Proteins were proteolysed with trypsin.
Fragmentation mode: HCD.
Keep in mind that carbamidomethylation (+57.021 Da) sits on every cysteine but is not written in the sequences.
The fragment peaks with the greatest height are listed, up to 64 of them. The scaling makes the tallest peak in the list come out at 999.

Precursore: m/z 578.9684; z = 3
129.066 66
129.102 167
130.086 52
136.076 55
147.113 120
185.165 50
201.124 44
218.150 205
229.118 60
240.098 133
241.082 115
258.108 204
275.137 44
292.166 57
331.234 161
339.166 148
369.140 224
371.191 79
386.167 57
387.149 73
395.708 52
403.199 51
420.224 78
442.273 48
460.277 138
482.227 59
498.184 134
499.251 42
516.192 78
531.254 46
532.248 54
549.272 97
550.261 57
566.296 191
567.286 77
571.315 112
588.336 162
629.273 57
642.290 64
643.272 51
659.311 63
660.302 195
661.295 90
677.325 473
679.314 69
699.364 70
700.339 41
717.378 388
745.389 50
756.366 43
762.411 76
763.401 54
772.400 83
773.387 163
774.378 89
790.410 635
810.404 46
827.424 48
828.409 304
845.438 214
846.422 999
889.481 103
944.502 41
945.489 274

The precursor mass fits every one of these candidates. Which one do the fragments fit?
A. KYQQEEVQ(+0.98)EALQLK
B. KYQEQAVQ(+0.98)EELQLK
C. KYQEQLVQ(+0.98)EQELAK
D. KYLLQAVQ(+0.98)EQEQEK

C, i.e. KYQEQLVQ(+0.98)EQELAK.

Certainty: 0.90
Close rivals: KYQEQLVQEQELAK selected as M+1 [0.05]
Assigned peaks for the first candidate: y1 at 147.113; y2 at 218.150; y3 at 331.234; y4 at 460.277; y5 at 588.336; y6 at 717.378; y7 at 846.422; y8 at 945.489; b2 at 292.166; b3 at 420.224; b4 at 549.272; b4++ at 275.137; b5 at 677.325; b5++ at 339.166; b6 at 790.410; b6++ at 395.708; b7 at 889.481; y1-H2O at 129.102; y1-NH3 at 130.086; y2-NH3 at 201.124; y5-NH3 at 571.315; y6-H2O at 699.364; y7-H2O at 828.409; b3-NH3 at 403.199; b4-H2O at 531.254; b5-H2O at 659.311; b5-NH3 at 660.302; b6-H2O at 772.400; b6-NH3 at 773.387; a6 at 762.411; int. VQ(+0.98) at 229.118; int. QE-H2O at 240.098; int. QE at 258.108; int. Q(+0.98)EQ-H2O at 369.140; int. EQL at 371.191; int. QEQ at 386.167; int. Q(+0.98)EQ at 387.149; int. QEQL at 499.251; int. Q(+0.98)EQE at 516.192; imm(Y) at 136.076